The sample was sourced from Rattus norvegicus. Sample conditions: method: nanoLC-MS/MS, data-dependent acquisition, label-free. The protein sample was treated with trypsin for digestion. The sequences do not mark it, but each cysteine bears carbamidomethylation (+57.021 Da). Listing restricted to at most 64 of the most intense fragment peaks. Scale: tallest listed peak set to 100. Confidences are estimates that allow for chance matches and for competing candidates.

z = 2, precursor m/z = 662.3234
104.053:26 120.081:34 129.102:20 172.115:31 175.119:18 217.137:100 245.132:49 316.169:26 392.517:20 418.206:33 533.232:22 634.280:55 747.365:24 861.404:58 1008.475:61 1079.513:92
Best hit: MLAFNLTDENR 99%
Monoisotopic mass: 1322.6289 Da
Error: +2.5 ppm
Bond coverage: 8 of 10
Protein match: Alpha-1-acid glycoprotein (Orm1, P02764)
Protein's organism: Rattus norvegicus
Neutral mass: 1322.632 Da
Peptide ends: one end was not made by the enzyme
Order not shown by the fragments: M1-L2, E9-N10
Fragment annotation:
217.137  a2
1079.513  y9
1008.475  y8
861.404  y7
634.280  y5
245.132  b2
120.081  immonium F
418.206  y3
104.053  immonium M
316.169  b3
747.365  y6
533.232  y4
175.119  y1